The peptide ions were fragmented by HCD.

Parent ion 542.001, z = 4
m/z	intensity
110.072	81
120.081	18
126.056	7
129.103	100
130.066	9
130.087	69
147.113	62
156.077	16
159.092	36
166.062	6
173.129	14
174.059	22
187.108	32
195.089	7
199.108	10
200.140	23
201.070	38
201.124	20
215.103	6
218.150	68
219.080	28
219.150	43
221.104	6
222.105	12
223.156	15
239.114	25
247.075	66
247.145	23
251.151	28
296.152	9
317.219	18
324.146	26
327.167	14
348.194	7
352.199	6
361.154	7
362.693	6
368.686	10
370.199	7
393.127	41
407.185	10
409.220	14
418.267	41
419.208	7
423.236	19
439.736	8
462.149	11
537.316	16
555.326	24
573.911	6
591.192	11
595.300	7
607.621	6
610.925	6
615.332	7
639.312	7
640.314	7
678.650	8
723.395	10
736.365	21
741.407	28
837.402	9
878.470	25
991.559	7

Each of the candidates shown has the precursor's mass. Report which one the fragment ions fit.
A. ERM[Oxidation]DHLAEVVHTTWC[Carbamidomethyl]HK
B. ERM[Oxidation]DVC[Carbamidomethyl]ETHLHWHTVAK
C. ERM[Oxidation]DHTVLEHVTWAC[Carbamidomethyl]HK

B; ERM[Oxidation]DVC[Carbamidomethyl]ETHLHWHTVAK.

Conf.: 0.90
Peak annotations:
mz,ion
110.072,H immonium
129.103,y1-H2O
130.087,y1-NH3
147.113,y1
159.092,W immonium
187.108,DV-CO internal
200.140,y2-H2O
201.124,y2-NH3
215.103,DV internal
218.150,y2
221.104,TH-H2O internal
223.156,HL-CO internal
239.114,TH internal
251.151,HL internal
317.219,y3
324.146,b5²⁺
352.199,THL internal
362.693,y6-NH3²⁺
409.220,HTVA internal
418.267,y4
439.736,y7²⁺
537.316,y5-H2O
555.326,y5
615.332,y10²⁺
723.395,y6-H2O
741.407,y6
878.470,y7
991.559,y8